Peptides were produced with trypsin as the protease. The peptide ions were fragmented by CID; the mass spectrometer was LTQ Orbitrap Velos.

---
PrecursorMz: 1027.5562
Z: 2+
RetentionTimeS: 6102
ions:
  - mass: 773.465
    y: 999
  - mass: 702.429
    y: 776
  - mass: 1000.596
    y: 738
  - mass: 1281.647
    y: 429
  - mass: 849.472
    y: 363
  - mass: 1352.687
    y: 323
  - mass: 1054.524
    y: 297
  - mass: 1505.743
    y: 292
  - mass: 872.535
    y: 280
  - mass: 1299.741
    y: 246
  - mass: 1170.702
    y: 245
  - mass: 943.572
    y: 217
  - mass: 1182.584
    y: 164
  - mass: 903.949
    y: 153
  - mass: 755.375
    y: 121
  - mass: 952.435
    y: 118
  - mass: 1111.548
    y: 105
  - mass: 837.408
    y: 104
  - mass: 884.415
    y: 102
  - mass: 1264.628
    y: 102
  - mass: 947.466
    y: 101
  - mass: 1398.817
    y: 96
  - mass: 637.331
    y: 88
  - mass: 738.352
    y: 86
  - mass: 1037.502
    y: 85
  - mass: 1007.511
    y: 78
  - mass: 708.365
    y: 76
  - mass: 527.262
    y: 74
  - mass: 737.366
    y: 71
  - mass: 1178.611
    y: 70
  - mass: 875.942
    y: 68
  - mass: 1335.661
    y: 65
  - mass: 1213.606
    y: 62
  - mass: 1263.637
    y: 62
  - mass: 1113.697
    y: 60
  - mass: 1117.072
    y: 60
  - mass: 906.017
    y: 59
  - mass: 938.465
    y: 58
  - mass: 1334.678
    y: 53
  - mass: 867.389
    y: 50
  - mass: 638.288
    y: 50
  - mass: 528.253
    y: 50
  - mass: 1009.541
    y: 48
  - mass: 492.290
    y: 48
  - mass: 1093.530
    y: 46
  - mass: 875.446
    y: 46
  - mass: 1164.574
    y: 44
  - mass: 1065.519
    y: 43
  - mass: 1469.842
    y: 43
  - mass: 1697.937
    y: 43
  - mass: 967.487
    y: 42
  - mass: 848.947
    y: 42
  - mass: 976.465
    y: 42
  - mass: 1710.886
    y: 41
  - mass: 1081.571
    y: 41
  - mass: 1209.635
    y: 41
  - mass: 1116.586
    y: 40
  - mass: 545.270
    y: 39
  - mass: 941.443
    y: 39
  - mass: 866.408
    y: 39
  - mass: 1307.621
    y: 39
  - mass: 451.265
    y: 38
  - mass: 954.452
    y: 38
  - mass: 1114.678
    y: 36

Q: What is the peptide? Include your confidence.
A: ENLPMAVEGIGAVAPLFVAR
Posterior probability: 0.99
Other contenders: nothing close

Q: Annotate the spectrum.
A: y7 at 773.47, y6 at 702.43, y10 at 1000.60, b13 at 1281.65, y17++ at 849.47, b14 at 1352.69, b10 at 1054.52, y8 at 872.54, y13 at 1299.74, y12 at 1170.70, y9 at 943.57, b12 at 1182.58, b7 at 755.38, b11 at 1111.55, b8 at 884.42, b13-NH3 at 1264.63, y14 at 1398.82, b7-NH3 at 738.35, b10-NH3 at 1037.50, b7-H2O at 737.37, b14-NH3 at 1335.66, b13-H2O at 1263.64, y18++ at 906.02, b14-H2O at 1334.68, b8-NH3 at 867.39, b6-H2O at 638.29, y4 at 492.29, b11-H2O at 1093.53, b12-H2O at 1164.57, y15 at 1469.84, y17 at 1697.94, b9 at 941.44, b8-H2O at 866.41